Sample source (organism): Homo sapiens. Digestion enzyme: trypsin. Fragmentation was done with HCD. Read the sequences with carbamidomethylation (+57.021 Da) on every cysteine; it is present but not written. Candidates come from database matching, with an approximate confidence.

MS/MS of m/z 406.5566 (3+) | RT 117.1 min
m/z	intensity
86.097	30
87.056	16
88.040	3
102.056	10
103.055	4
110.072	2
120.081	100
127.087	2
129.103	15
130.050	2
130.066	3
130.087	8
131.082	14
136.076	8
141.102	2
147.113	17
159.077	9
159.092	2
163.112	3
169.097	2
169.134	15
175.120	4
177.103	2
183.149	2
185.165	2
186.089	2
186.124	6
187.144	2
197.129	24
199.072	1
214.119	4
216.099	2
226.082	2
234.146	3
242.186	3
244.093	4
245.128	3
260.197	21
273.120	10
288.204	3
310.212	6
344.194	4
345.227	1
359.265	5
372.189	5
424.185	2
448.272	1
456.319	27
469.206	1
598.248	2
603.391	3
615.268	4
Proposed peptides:
- SANVNEFPVLK (prob. 0.99)
Precursor error: +2.3 ppm
Bonds covered: 8 of 10
Measured neutral mass: 1216.648 Da
Residues whose order the peaks leave open: S1-A2, N5-E6
Fragment assignments: 86.097 -> immonium L/I | 87.056 -> immonium N | 102.056 -> immonium E | 120.081 -> immonium F | 129.103 -> y1-H2O | 130.087 -> y1-NH3 | 131.082 -> a2 | 147.113 -> y1 | 159.077 -> b2 | 169.134 -> PV-CO internal | 186.089 -> AN internal | 186.124 -> NV-CO internal | 197.129 -> PV internal | 214.119 -> NV internal | 216.099 -> NE-CO internal | 226.082 -> NE-H2O internal | 242.186 -> y2-H2O | 244.093 -> NE internal | 245.128 -> a3 | 260.197 -> y2 | 273.120 -> b3 | 310.212 -> PVL internal | 344.194 -> a4 | 359.265 -> y3 | 372.189 -> b4 | 456.319 -> y4 | 469.206 -> b5-NH3 | 598.248 -> b6-NH3 | 603.391 -> y5